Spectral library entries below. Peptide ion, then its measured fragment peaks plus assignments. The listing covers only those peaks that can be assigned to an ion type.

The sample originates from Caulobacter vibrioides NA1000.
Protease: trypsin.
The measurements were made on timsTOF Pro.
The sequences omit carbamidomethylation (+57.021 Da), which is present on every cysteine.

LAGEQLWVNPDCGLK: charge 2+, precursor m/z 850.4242
689.327   100 (y(6))
803.370   89 (y(7))
1088.519   76 (y(9))
902.439   74 (y(8))
612.334   70 (b(6))
499.249   43 (b(5))
897.481   33 (b(8))
798.415   30 (b(7))
477.248   24 (y(4))
471.258   19 (a(5))
371.191   17 (b(4))
1201.605   17 (y(10))
584.340   16 (a(6))
1586.778   15 (y(14))
386.169   13 (internal AGEQ)
482.229   13 (b(5)-NH3)
770.418   12 (a(7))
594.325   12 (b(6)-H2O)
428.212   12 (internal GEQL)
315.128   11 (internal GEQ)
994.502   11 (b(9)-NH3)
592.271   10 (y(5))
665.332   10 (y(11)++)
780.403   9 (b(7)-H2O)
343.199   7 (a(4))
353.184   7 (b(4)-H2O)
1011.524   6 (b(9))
557.273   5 (internal EQLW)
785.364   5 (y(7)-H2O)
1329.673   5 (y(11))
258.109   5 (internal EQ)
317.220   5 (y(3))
481.243   4 (b(5)-H2O)
786.343   4 (y(7)-NH3)
869.489   4 (a(8))
595.306   3 (b(6)-NH3)
Match confidence: 99%

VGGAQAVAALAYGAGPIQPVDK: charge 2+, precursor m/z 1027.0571
2053.107   100 (prec)
458.261   43 (y(4))
981.537   25 (y(10))
838.478   23 (b(10))
583.319   23 (b(7))
853.481   21 (y(8))
484.252   19 (b(6))
909.516   19 (b(11))
654.359   17 (b(8))
725.400   17 (b(9))
1215.633   17 (y(12))
796.452   17 (y(7))
586.319   14 (y(5))
1072.584   14 (b(12))
1144.607   10 (y(11))
413.215   10 (b(5))
924.520   10 (y(9))
1399.758   9 (y(14))
626.366   8 (a(8))
1328.718   8 (y(13))
1200.640   7 (b(14))
467.227   6 (b(6)-NH3)
396.190   6 (b(5)-NH3)
1470.803   5 (y(15))
636.341   4 (b(8)-H2O)
285.158   4 (b(4))
707.377   4 (b(9)-H2O)
262.139   3 (y(2))
568.315   3 (y(5)-H2O)
881.523   3 (a(11))
1129.599   3 (b(13))
810.489   3 (a(10))
466.240   3 (b(6)-H2O)
440.248   2 (y(4)-H2O)
1467.793   2 (b(17))
325.185   2 (internal QPV)
820.465   2 (b(10)-H2O)
1595.850   2 (b(18))
566.295   1 (b(7)-NH3)
283.138   1 (internal GAGP)
1569.869   1 (y(16))
699.393   1 (y(6))
697.401   1 (a(9))
682.387   1 (y(6)-NH3)
565.311   1 (b(7)-H2O)
Match confidence: 99%

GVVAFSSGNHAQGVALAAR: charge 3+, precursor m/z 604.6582
1485.748   100 (y(15))
1556.797   87 (y(16))
785.465   51 (y(8))
856.494   51 (y(9))
657.403   49 (y(7))
1251.659   49 (y(13))
501.311   41 (y(5))
669.846   40 (y(14)++)
1655.874   33 (y(17))
1468.728   20 (y(15)-NH3)
734.375   14 (y(15)-H2O++)
993.554   10 (y(10))
256.163   10 (b(3))
300.168   8 (y(3)-NH3)
209.102   7 (internal HA)
582.811   7 (y(12)++)
600.380   6 (y(6))
484.285   6 (y(5)-NH3)
430.276   5 (y(4))
229.132   5 (y(2)-NH3)
228.174   5 (a(3))
246.154   5 (y(2))
337.160   5 (internal HAQ)
660.847   4 (y(14)-H2O++)
769.901   4 (y(16)-H2O++)
327.206   3 (b(4))
317.189   3 (y(3))
Match confidence: 99%